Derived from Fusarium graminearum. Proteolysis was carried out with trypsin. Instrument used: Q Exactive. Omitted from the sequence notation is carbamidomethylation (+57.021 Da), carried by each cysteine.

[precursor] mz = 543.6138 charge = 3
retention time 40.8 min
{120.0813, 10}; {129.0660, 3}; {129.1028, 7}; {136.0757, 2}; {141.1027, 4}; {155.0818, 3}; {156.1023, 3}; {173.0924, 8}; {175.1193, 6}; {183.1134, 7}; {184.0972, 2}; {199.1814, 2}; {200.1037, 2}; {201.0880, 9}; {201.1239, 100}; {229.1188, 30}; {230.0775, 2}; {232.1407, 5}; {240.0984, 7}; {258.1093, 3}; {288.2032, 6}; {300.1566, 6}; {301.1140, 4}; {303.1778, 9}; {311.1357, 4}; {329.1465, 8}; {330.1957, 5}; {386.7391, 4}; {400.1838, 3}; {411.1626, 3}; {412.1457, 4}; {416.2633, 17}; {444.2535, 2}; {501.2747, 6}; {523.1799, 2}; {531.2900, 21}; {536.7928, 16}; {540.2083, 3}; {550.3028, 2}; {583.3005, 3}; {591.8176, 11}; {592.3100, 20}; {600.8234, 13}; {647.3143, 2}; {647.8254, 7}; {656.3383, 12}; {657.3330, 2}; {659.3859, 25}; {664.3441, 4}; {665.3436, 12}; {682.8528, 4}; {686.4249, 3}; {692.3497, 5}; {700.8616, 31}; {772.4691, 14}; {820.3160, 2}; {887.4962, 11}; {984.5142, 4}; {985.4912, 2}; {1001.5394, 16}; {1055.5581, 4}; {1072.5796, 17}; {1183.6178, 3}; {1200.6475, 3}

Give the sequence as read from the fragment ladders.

Given a precursor m/z of 543.6138 and a charge of 3+, the neutral mass equals 1627.820 Da.

y ladder from the C-terminus, baseline water + proton = 19.018:
y1 175.1193: +156.1015 = R
y2 232.1407: +57.0214 = G
y3 303.1778: +71.0371 = A
y4 416.2633: +113.0855 = L/I
y5 531.2900: +115.0267 = D
y6 659.3859: +128.0959 = K
y7 772.4691: +113.0832 = L/I
y8 887.4962: +115.0271 = D
y9 1001.5394: +114.0432 = N
y10 1072.5796: +71.0402 = A
y11 1200.6475: +128.0679 = Q
Mass difference, last y ion to MH+: 428.18 = a stretch of undetermined residues

b series, N-terminal end first, starting from the mass of a proton (1.007):
b2 229.1188: +228.1115 = a gap (could be D + L/I, or E + V, or M + P, in either order)
b3 300.1566: +71.0378 = A

b 300.1566 plus y 1200.6475 differs from the neutral mass plus two protons by 129.03 = E

Sequence with mass gaps: [228.1115 Da]AEQANDLKDLAGR. I and L are not distinguished.

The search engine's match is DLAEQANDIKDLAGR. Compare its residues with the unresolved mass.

228.1115: DL, 228.111 by calculation
Whole peptide: calculated 1627.817 Da, measured 1627.820.

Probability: 99%
Ions assigned: int. AG 129.0660, int. AE-28 173.0924, y1 175.1193, int. QA 200.1037, int. AE 201.0880, a2 201.1239, b2 229.1188, int. ND 230.0775, y2 232.1407, int. EQ-18 240.0984, int. EQ 258.1093, b3 300.1566, int. AND 301.1140, y3 303.1778, int. AEQ-18 311.1357, int. AEQ 329.1465, y6(2+) 330.1957, y7(2+) 386.7391, int. AEQA 400.1838, y4 416.2633, y8(2+) 444.2535, y9(2+) 501.2747, y5 531.2900, y10(2+) 536.7928, y11-18(2+) 591.8176, y11-17(2+) 592.3100, y11(2+) 600.8234, y12-18(2+) 656.3383, y6 659.3859, y12(2+) 665.3436, y13-17(2+) 692.3497, y13(2+) 700.8616, y7 772.4691, y8 887.4962, y9-17 984.5142, y9 1001.5394, y10-17 1055.5581, y10 1072.5796, y11-17 1183.6178, y11 1200.6475